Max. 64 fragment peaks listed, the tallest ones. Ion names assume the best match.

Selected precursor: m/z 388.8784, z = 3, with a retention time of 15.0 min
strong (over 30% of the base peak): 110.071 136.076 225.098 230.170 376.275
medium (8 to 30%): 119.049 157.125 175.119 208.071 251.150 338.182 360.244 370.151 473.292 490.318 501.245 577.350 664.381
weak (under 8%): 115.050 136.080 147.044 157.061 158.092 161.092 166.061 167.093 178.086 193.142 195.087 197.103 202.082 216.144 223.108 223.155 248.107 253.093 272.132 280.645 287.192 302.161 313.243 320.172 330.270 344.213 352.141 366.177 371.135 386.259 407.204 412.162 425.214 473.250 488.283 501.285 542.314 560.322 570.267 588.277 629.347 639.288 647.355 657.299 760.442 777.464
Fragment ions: y1 at 376.275; y2 at 490.318; y3 at 577.350; y4 at 664.381; y5 at 777.464; y7(2+) at 501.285; b4 at 501.245; b5 at 588.277; y2-17 at 473.292; y3-17 at 560.322; y4-17 at 647.355; y5-17 at 760.442; b3-18 at 370.151; b5-18 at 570.267; b6-18 at 657.299; a2 at 223.108; a4 at 473.250; int SH-28 at 197.103; int SN at 202.082; int HL-28 at 223.155; int SH at 225.098; int HL at 251.150; int SHL-18 at 320.172; int SHL at 338.182; int SHLS at 425.214; Imm-H at 110.071; Imm-Y at 136.076; cleaved tag at 230.170
Best hit: YSHLSSNK[TMT6plex] (confidence 0.99)
PTMs: a TMT 6/10/11-plex tag on K8
Calculated monoisotopic mass: 1163.6138 Da
Bonds covered: 6 of 7
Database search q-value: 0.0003
Protein match: Peroxisomal coenzyme A diphosphatase NUDT7 (Nudt7, Q99P30)
Order taken from the database: S2-H3

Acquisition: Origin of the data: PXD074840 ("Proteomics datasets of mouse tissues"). The sample under study is from Mus musculus. Sample details: strain: C57BL/6N; sex: male and female mixed in TMT set. Digestion of the proteins employed trypsin. MS2 spectra: HCD, acquired on Orbitrap Exploris 240.